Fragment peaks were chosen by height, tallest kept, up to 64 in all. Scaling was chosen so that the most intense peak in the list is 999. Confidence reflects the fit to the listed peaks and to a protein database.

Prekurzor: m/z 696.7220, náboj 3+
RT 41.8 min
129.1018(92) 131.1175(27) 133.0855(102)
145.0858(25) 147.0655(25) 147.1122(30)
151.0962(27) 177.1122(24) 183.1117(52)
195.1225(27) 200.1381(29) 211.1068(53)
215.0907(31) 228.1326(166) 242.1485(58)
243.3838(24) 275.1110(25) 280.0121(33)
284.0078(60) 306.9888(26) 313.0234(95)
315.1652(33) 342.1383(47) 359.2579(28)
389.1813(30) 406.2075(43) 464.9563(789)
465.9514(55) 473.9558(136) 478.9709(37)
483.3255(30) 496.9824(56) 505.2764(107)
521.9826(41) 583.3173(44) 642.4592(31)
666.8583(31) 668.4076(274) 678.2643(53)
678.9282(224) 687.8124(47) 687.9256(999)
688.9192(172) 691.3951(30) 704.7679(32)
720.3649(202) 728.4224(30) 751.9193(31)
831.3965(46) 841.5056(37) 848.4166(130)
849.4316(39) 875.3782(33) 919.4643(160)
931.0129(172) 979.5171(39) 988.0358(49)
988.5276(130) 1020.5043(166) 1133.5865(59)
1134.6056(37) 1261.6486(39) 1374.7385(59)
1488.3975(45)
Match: INSSAIKLQLTAQSQVQMK (prob. 0.99)
Mods: none
Intensity explained: 30%
Source protein: Menin (MEN1, O00255)
Location: 570-588
Matched peaks:
y1-18	129.1018
y1	147.1122
a2	200.1381
b2-17	211.1068
b2	228.1326
b3	315.1652
y3-17	389.1813
y3	406.2075
internal-IKLQ	483.3255
y4	505.2764
y6	720.3649
b14^2	728.4224
y13^2	751.9193
y7-17	831.3965
y7	848.4166
y8	919.4643
y17^2	931.0129
y18-17^2	979.5171
y18^2	988.0358
y9	1020.5043
y10	1133.5865
y11	1261.6486
y12	1374.7385

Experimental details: The sample analysed here came from Homo sapiens. Cleaved with trypsin. The method of fragmentation was HCD.